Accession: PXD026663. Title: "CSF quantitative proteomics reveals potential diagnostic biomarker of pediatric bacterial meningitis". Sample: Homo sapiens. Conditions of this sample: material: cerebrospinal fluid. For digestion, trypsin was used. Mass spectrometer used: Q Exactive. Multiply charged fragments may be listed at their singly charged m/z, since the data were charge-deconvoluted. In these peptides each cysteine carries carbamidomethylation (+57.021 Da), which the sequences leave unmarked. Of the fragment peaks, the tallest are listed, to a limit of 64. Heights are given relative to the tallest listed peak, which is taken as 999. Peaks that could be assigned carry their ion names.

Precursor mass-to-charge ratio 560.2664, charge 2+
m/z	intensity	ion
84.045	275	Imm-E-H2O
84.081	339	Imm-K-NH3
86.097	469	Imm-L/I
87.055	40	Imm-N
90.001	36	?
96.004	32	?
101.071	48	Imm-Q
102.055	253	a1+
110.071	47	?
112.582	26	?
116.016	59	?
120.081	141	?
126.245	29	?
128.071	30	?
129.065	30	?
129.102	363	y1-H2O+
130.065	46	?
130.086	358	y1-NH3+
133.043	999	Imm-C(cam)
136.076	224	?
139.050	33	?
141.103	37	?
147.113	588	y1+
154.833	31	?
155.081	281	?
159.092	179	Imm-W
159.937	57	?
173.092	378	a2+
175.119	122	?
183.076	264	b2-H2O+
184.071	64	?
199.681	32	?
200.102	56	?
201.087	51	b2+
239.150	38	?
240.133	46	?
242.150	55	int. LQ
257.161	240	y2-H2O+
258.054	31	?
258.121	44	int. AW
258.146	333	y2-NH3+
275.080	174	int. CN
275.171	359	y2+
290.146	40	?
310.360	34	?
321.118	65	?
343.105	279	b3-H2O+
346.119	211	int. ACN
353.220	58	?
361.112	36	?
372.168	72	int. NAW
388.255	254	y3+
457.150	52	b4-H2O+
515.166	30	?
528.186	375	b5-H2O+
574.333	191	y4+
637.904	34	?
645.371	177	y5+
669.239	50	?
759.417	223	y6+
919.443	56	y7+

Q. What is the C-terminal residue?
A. Lysine, i.e. K.

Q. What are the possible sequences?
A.
- EACNAWLQK - 99%

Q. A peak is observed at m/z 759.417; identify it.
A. Ion y6+ is the peak at m/z 759.417: the last 6 residues (NAWLQK), charge 1+.